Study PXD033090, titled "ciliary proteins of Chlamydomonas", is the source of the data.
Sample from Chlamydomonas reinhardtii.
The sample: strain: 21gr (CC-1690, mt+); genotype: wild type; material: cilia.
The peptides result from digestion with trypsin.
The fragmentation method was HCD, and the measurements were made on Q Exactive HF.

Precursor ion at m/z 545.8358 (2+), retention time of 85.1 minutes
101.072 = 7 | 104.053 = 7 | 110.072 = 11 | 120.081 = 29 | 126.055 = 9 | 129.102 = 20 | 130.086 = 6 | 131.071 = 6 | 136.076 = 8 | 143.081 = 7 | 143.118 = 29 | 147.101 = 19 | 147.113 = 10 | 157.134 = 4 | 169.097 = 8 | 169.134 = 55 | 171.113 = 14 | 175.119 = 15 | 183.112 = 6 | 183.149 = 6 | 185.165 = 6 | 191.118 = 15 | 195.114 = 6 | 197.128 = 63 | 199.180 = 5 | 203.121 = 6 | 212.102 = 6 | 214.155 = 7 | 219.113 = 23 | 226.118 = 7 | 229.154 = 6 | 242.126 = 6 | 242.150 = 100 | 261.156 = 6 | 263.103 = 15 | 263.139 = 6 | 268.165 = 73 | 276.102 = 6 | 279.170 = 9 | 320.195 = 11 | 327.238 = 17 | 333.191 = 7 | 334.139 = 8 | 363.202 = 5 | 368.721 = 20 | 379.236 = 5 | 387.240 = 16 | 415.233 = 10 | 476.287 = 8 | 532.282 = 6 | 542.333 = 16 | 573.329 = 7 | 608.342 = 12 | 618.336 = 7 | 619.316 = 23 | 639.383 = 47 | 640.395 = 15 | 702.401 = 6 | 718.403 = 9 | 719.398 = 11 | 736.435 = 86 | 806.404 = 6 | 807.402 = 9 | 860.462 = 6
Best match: AGLLPPPALNK
Match probability: 99%
Calculated mass: 1089.6546 Da
Mass error: +2.2 ppm
Intensity explained: 35%
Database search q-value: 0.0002
Species: Chlamydomonas reinhardtii
Stretches of unproven order: A1-L3, P7-L9
Fragment assignments: 101.072 a2, 129.102 y1-H2O, 130.086 y1-NH3, 147.113 y1, 214.155 a3, 242.150 b3, 261.156 y2, 320.195 y6++, 363.202 internal-PPPA, 368.721 y7++, 379.236 internal-PPAL, 476.287 internal-PPPAL, 542.333 y5, 639.383 y6, 736.435 y7